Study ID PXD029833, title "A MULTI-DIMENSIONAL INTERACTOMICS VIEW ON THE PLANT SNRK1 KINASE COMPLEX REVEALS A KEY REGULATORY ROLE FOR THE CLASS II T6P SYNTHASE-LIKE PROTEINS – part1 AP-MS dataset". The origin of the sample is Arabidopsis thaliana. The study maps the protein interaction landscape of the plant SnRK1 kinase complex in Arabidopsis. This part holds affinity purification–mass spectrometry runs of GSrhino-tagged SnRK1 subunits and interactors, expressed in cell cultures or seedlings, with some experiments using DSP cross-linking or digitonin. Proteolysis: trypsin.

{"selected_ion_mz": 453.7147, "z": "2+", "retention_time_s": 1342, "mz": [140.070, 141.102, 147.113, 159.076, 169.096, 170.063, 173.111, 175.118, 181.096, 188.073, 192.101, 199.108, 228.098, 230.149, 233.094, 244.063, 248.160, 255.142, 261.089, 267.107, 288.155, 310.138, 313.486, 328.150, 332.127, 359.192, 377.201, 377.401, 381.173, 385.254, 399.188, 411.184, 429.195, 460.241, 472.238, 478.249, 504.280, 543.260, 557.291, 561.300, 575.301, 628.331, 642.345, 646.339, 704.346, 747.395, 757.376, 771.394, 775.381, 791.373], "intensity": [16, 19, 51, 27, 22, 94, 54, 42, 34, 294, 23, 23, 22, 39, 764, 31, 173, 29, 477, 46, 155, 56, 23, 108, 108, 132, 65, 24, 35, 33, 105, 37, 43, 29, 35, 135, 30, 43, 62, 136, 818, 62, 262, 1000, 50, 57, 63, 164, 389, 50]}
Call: MEAPTETK
Probability correct: 99%
PTMs: none
Bond coverage: 7 of 7
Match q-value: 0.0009
Residues the ladder does not order: none
Fragment annotation:
m/z 141.102: internal-AP-CO
m/z 147.113: y1
m/z 169.096: internal-AP
m/z 181.096: internal-PT-H2O
m/z 199.108: internal-PT
m/z 230.149: y2-H2O
m/z 233.094: a2
m/z 248.160: y2
m/z 261.089: b2
m/z 288.155: y5^2
m/z 310.138: internal-PTE-H2O
m/z 328.150: internal-PTE
m/z 332.127: b3
m/z 359.192: y3-H2O
m/z 377.201: y3
m/z 399.188: internal-EAPT
m/z 429.195: internal-PTET
m/z 460.241: y4-H2O
m/z 478.249: y4
m/z 557.291: y5-H2O
m/z 575.301: y5
m/z 628.331: y6-H2O
m/z 646.339: y6
m/z 757.376: y7-H2O
m/z 775.381: y7